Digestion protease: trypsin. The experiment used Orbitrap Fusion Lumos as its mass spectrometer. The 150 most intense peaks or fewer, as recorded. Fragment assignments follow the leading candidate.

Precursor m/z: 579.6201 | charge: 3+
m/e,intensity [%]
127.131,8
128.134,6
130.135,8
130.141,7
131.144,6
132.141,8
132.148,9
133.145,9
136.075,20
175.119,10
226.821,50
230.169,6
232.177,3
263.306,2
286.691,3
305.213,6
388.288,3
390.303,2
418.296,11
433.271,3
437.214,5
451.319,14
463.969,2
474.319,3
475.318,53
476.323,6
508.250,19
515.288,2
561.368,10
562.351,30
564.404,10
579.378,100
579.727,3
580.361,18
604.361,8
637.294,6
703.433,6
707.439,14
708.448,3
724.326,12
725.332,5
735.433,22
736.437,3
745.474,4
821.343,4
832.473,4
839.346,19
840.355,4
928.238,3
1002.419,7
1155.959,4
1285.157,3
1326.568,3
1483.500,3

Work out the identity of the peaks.
175.119: y1 +R | 437.214: y3 +FD | 508.250: y4 +A | 637.294: y5 +E | 724.326: y6 +S | 839.346: y7 +D | 1002.419: y8 +Y | 418.296: b1 +[TMTpro]-L | 475.318: b2 +G | 735.433: b4 +PY | 821.343: y7-H2O | 390.303: a1 | 707.439: a4 | 136.075: Y immonium | 305.213: whole tag | 127.131: reporter ion | 128.134: reporter ion | 130.135: reporter ion | 130.141: reporter ion | 131.144: reporter ion | 132.141: reporter ion | 132.148: reporter ion | 133.145: reporter ion | 476.323: b2 iso1 | 708.448: a4 iso1 | 725.332: y6 iso1 | 736.437: b4 iso1 | 840.355: y7 iso1

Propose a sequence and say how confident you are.
  [TMTpro]-LGPYYDSEAFDR | 99%

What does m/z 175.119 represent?
The peak at m/z 175.119 comes from y1, that is, the last residue (R), charge 1+.